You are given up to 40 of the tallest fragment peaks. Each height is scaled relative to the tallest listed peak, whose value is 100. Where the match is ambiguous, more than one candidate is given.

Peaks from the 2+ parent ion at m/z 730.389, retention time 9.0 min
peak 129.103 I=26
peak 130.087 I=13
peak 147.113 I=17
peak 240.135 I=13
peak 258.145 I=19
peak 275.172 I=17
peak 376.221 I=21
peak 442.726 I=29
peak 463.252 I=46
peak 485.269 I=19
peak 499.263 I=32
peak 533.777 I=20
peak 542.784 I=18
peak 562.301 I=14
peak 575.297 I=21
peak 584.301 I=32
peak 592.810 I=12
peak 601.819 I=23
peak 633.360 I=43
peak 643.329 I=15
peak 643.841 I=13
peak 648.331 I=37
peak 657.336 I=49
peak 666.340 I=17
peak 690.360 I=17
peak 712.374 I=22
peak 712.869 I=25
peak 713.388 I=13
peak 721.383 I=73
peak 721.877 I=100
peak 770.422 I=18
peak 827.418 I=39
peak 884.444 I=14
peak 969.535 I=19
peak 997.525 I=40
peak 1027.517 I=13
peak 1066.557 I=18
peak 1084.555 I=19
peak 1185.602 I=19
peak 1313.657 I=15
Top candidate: YLREQHGLSTQK
Probability: 0.99
Mods: none
Formula: C63H102N20O20
Theoretical neutral mass: 1458.7579 Da
Share of listed intensity explained: 81%
Cleavages seen: 9 of 11
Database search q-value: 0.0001
From protein: Helix-turn-helix (SAMN02745219_03016, A0A1M6L057)
Residues: 13-24
Precursor neutral mass: 1458.763 Da
Order not fixed by the main ion series: Y1-R3
Assignments: 721.877 [parent-NH3²⁺] | 721.383 [parent-H2O²⁺] | 657.336 [b11²⁺] | 463.252 [y4] | 633.360 [y6] | 997.525 [b8] | 827.418 [b6] | 648.331 [b11-H2O²⁺] | 584.301 [b10-H2O²⁺] | 499.263 [b8²⁺] | 442.726 [b7²⁺] | 129.103 [y1-H2O] | 376.221 [y3] | 533.777 [b9-H2O²⁺] | 258.145 [y2-NH3] | 1185.602 [b10] | 1084.555 [b9] | 969.535 [a8] | 542.784 [b9²⁺] | 770.422 [y7] | 1066.557 [b9-H2O] | 690.360 [b5] | 275.172 [y2] | 147.113 [y1] | 1313.657 [b11] | 562.301 [b4] | 884.444 [b7] | 1027.517 [y9] | 130.087 [y1-NH3]

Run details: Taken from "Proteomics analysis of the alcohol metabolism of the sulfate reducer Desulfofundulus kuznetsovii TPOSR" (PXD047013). Organism(s): Desulfofundulus sp. TPOSR. Proteins were cut into peptides with trypsin. Note that the data were acquired on Orbitrap Exploris 480 with HCD fragmentation.